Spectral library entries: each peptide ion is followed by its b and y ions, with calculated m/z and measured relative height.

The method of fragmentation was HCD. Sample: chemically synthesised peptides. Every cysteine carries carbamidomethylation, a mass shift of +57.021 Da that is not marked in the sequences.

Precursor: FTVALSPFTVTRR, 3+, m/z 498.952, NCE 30
[175.119, 5] (y1),[249.123, 14] (b2),[316.696, 1] (y5²⁺),[348.192, 1] (b3),
[390.230, 1] (y6²⁺),[419.229, 1] (b4),[432.268, 1] (y3),[438.756, 10] (y7²⁺),
[482.272, 17] (y8²⁺),[531.336, 1] (y4),[538.814, 27] (y9²⁺),[574.333, 71] (y10²⁺),
[623.867, 100] (y11²⁺),[632.384, 1] (y5),[674.391, 28] (y12²⁺),[779.452, 1] (y6),
[876.505, 3] (y7),[963.537, 1] (y8),[1147.658, 1] (y10)

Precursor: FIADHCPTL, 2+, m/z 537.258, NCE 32
[132.102, 85] (y1),[261.160, 38] (b2),[330.202, 15] (y3),[490.233, 39] (y4),
[584.283, 11] (b5),[627.292, 22] (y5),[742.319, 10] (y6),[744.313, 35] (b6),
[813.356, 100] (y7),[926.440, 20] (y8)

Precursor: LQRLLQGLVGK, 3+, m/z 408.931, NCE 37
[147.113, 27] (y1),[152.105, 1] (y3²⁺),[199.629, 10] (b3²⁺),[204.134, 100] (y2),
[208.647, 1] (y4²⁺),[242.150, 7] (b2),[256.171, 4] (b4²⁺),[303.203, 38] (y3),
[398.251, 52] (b3),[416.287, 5] (y4),[473.308, 19] (y5),[492.322, 3] (y9²⁺),
[511.329, 36] (b9²⁺),[511.335, 36] (b4),[556.351, 3] (y10²⁺),[601.367, 3] (y6),
[624.419, 14] (b5),[714.451, 1] (y7),[809.499, 22] (b7),[922.583, 2] (b8)

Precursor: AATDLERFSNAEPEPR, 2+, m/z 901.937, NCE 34
[143.081, 4] (b2),[175.119, 13] (y1),[244.129, 2] (b3),[272.172, 100] (y2),
[359.156, 6] (b4),[401.214, 2] (y3),[472.240, 1] (b5),[498.267, 56] (y4),
[601.283, 2] (b6),[601.799, 9] (y10²⁺),[627.310, 3] (y5),[666.321, 2] (y11²⁺),
[698.347, 4] (y6),[722.863, 31] (y12²⁺),[757.384, 5] (b7),[812.390, 4] (y7),
[830.900, 1] (y14²⁺),[866.418, 1] (y15²⁺),[899.422, 11] (y8),[904.452, 2] (b8),
[991.484, 2] (b9),[1046.490, 10] (y9),[1105.527, 4] (b10),[1176.564, 5] (b11),
[1305.607, 38] (b12),[1402.660, 2] (b13),[1531.702, 32] (b14)

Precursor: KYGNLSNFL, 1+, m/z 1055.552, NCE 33
[279.170, 34] (y2),[292.166, 27] (b2),[463.230, 58] (b4),[576.314, 100] (b5),
[663.346, 81] (b6),[764.394, 32] (y7),[777.389, 94] (b7),[924.457, 80] (b8)